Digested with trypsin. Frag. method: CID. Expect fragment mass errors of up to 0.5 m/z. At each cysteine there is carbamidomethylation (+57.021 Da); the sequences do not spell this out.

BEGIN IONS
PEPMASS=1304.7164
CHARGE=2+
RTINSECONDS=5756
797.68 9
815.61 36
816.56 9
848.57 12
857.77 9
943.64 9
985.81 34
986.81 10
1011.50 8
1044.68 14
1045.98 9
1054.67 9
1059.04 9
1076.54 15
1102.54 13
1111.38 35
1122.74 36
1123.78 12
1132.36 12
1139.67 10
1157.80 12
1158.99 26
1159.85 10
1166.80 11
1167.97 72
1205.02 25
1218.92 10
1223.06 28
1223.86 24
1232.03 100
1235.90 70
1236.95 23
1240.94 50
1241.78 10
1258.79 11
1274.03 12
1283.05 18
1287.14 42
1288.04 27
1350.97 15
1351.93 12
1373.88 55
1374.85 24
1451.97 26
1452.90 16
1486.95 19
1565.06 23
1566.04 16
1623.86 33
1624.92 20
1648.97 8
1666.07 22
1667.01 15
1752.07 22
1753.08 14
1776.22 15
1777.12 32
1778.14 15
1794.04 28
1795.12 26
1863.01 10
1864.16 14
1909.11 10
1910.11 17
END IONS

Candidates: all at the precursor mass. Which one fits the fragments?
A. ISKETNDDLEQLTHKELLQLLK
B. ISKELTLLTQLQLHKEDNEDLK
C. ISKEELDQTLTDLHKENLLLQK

Option C, ISKEELDQTLTDLHKENLLLQK.

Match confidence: 99%
Peak assignments:
797.68 b7-H2O
815.61 b7
816.56 b7 isotope
857.77 y7
943.64 b8
985.81 y8
986.81 y8 isotope
1044.68 b9
1076.54 y18^2+
1111.38 b19^2+
1122.74 y9
1123.78 y9 isotope
1139.67 b10-H2O
1157.80 b10
1167.97 b20^2+
1205.02 y20^2+
1218.92 y10-NH3
1232.03 b21^2+
1235.90 y10
1236.95 y10 isotope
1258.79 b11
1350.97 y11
1351.93 y11 isotope
1373.88 b12
1374.85 b12 isotope
1451.97 y12
1452.90 y12 isotope
1486.95 b13
1565.06 y13
1566.04 y13 isotope
1623.86 b14
1624.92 b14 isotope
1648.97 y14-NH3
1666.07 y14
1667.01 y14 isotope
1752.07 b15
1753.08 b15 isotope
1776.22 y15-H2O
1794.04 y15
1795.12 y15 isotope
1863.01 b16-H2O
1864.16 b16-NH3
1909.11 y16